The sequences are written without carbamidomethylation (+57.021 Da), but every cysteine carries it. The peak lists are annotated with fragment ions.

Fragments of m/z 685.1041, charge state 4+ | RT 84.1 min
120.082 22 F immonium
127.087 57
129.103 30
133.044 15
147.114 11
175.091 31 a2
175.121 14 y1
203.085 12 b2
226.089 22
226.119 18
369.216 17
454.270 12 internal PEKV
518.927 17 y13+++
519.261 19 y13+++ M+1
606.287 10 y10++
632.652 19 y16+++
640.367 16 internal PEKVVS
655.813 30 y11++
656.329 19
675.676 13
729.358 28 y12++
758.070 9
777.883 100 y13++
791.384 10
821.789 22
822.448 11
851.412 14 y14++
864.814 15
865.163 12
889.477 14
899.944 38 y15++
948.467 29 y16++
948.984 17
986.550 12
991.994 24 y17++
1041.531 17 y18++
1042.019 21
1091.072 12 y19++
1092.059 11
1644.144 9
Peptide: AMPEKVVSPPFPFVETAADTYERR
Posterior probability: 99%
Also possible: none close
Theoretical neutral mass: 2736.3581 Da; Mass error: +10.6 ppm; Protein: Titin (TTN, A0ABM5EUM0); Residues: 835-858; Neutral mass: 2736.387 Da; Order not shown by the fragments: A1-M2, P3-K5, E15-R23

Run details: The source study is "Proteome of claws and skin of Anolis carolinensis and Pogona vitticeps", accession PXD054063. Species in the dataset: Anolis carolinensis and Pogona vitticeps. Tissue lysed in urea/thiourea/CHAPSO/DTT at 70 °C, homogenized, reduced, alkylated, SP3 bead cleanup, trypsin/LysC digestion, SPE; nano-LC Ultimate 3000 with Orbitrap Exploris 480 and FAIMS. Recorded for this sample: material: back skin. Cleaved with trypsin. The mass spectrometer used was Orbitrap Exploris 480, with HCD as the fragmentation method.